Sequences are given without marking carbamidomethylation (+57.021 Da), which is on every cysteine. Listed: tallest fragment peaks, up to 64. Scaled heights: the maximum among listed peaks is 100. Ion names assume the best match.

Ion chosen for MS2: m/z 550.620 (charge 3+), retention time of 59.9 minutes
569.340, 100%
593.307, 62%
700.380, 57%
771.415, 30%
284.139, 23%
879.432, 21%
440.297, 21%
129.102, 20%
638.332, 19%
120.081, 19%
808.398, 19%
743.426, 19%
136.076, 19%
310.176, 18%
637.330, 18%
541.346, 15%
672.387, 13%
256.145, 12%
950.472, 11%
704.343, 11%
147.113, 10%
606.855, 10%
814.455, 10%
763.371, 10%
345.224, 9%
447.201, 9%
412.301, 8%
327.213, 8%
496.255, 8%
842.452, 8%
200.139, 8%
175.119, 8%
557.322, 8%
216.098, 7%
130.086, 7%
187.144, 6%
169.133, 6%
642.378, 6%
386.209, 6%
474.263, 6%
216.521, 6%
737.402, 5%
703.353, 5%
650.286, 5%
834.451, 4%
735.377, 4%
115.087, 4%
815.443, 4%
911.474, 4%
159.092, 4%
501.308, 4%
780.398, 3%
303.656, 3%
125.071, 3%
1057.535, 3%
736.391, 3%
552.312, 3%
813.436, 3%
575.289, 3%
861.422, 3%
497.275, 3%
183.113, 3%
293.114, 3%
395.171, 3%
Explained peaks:
147.11 y1 +K
310.18 y2 +Y
496.26 y3 +W
593.31 y4 +P
808.40 y6 +SQ
879.43 y7 +A
950.47 y8 +A
327.21 b3 +RVA
440.30 b4 +I
569.34 b5 +E
700.38 b6 +M
771.42 b7 +A
386.21 b7^2
842.45 b8 +A
1057.54 b10 +SQ
129.10 y1-H2O
130.09 y1-NH3
704.34 y5-NH3
861.42 y7-H2O
120.08 b2-NH3^2
552.31 b5-NH3
911.47 b9-H2O
412.30 a4
541.35 a5
672.39 a6
743.43 a7
814.46 a8
216.10 int SQ
256.15 int PW-CO
284.14 int PW
447.20 int PWY
136.08 imm. Y
159.09 imm. W
Likeliest peptide: RVAIEMAASQPWYK
Match probability: 99%
Modified residues: none; Chemical formula: C75H116N20O20S; Theoretical neutral mass: 1648.8395 Da; Backbone bonds with an ion: 10 of 13; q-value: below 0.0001; Source protein: Transketolase (tkt, A0AAX1K0X2); Position in protein: 603-616; Species: Streptococcus mutans; Neutral mass: 1648.838 Da; Residues whose order the peaks leave open: R1-A3, S9-Q10
Probably co-isolated: VKEVLDEPVYELGR (3+, m/z 549.30): y1 175.12, y3 345.22, y4 474.26, y5 637.33, b7 813.44

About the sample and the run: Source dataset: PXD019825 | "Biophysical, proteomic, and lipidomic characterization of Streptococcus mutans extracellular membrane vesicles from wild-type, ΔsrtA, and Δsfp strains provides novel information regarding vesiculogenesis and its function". Material from Streptococcus mutans serotype C was analysed. The sample: material: cytoplasmic membrane; medium: Terleckyj defined medium; genotype: wild type. Protease for the digest: trypsin. Acquired on Q Exactive HF.